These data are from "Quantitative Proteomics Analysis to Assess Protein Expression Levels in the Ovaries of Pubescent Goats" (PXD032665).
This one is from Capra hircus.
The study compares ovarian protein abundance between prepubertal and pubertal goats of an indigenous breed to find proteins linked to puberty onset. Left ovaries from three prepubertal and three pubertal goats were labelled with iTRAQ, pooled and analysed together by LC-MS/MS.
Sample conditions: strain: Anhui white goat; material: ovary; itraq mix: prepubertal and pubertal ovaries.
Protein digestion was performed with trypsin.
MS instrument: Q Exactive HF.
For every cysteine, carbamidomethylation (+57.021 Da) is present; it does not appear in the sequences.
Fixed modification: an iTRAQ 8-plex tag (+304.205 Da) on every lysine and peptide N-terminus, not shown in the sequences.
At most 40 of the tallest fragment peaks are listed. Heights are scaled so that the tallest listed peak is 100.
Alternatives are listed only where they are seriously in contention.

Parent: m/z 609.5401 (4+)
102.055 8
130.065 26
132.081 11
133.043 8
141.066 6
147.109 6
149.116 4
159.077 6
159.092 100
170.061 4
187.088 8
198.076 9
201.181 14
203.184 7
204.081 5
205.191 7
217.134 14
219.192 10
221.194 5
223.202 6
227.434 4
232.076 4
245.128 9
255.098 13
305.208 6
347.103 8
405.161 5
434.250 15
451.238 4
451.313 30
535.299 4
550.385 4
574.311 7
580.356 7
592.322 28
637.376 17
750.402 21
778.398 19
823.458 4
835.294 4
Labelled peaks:
| m/z | ion |
|---|---|
| 159.092 | imm. W |
| 451.313 | y1 |
| 592.322 | b3 |
| 750.402 | a4 |
| 778.398 | b4 |
| 637.376 | y3 |
| 434.250 | b1 |
| 217.134 | internal PF-CO |
| 245.128 | internal PF |
| 133.043 | imm. C(cam) |
| 102.055 | imm. E |
| 580.356 | y2 |
| 574.311 | b3-H2O |
| 141.066 | internal TG-H2O |
| 159.077 | internal TG |
| 305.208 | intact tag |
| 535.299 | b2 |
| 823.458 | y4 |
Interpretation: ETGWPFCADEDWGEK (almost certain)
Molecular formula: C95[13C]14H155N25[15N]2O34S
Precursor error: -2.0 ppm
Backbone bonds with an ion: 8 of 14
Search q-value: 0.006
Precursor neutral mass: 2434.131 Da
Order not fixed by the main ion series: P5-D11